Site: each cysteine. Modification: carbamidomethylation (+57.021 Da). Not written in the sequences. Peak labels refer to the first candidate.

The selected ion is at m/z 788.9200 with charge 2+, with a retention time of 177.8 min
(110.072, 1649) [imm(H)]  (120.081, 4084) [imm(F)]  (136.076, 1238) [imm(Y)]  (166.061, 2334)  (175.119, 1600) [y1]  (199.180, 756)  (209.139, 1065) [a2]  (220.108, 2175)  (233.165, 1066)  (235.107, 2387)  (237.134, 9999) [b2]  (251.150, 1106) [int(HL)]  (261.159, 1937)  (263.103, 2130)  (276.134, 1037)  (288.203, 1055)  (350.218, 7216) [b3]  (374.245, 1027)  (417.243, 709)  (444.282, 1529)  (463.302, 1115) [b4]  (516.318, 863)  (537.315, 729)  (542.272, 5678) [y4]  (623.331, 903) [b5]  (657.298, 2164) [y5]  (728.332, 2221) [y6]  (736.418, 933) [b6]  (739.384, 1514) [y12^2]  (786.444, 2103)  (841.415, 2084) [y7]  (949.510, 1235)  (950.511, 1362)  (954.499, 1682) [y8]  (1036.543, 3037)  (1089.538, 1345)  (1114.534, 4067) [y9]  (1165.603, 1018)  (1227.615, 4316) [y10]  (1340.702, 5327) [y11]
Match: VHLLCLLAN[Deamidated]GFYR - very high, 99%
Theoretical neutral mass: 1575.8232 Da
Intensity explained: 67%
Backbone bonds with an ion: 10 of 12
Protein match: DNA repair protein complementing XP-C cells (XPC, Q01831)
Position in protein: 208-220
Species: Homo sapiens
Precursor neutral mass: 1575.825 Da
Residues the ladder does not order: G10-Y12

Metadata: Taxonomy: Homo sapiens. Conditions of this sample: strain: LoVo. The protease here was trypsin. The fragmentation method was HCD.